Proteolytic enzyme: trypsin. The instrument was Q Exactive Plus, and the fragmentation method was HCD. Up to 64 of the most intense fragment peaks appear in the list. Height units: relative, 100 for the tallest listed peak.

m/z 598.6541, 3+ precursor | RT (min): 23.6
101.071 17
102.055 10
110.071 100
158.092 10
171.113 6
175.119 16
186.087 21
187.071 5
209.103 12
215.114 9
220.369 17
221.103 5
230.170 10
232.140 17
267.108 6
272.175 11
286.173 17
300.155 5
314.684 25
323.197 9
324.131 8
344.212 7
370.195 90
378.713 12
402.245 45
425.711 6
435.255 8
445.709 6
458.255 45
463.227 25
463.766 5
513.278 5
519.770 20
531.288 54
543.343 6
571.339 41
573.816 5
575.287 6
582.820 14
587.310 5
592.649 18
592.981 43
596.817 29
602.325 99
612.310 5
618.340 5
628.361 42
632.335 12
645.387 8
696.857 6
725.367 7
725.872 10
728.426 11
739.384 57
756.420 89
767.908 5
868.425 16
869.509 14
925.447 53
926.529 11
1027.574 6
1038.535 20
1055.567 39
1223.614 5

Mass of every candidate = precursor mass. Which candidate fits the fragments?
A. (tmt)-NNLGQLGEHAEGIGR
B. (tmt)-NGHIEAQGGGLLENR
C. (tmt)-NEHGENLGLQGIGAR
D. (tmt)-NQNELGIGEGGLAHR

A: (tmt)-NNLGQLGEHAEGIGR. b and y ions with a match: 27 for A, 5 for B, 3 for C and 6 for D.

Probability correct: 0.99
Assigned peaks: 101.071: imm Q | 102.055: imm E | 110.071: imm H | 158.092: y(1)-NH3 | 171.113: internal LG | 175.119: y(1) | 186.087: internal GQ | 187.071: internal GE | 209.103: internal HA | 215.114: y(2)-NH3 | 230.170: tag ion | 232.140: y(2) | 267.108: internal EH | 300.155: internal LGE | 324.131: internal GEH | 344.212: b(1) | 370.195: y(7)++ | 402.245: y(4) | 425.711: y(8)-H2O++ | 458.255: b(2) | 463.227: y(9)++ | 513.278: y(5)-H2O | 519.770: y(10)++ | 531.288: y(5) | 543.343: a(3) | 571.339: b(3) | 575.287: y(11)-NH3++ | 592.649: p-H2O+++ | 592.981: p-NH3+++ | 596.817: b(9)++ | 602.325: y(6) | 612.310: y(12)++ | 628.361: b(4) | 632.335: b(10)++ | 696.857: b(11)++ | 725.367: b(12)++ | 725.872: y(14)++ | 728.426: a(5) | 739.384: y(7) | 756.420: b(5) | 868.425: y(8) | 869.509: b(6) | 925.447: y(9) | 926.529: b(7) | 1027.574: a(8) | 1038.535: y(10) | 1055.567: b(8) | 1223.614: y(12)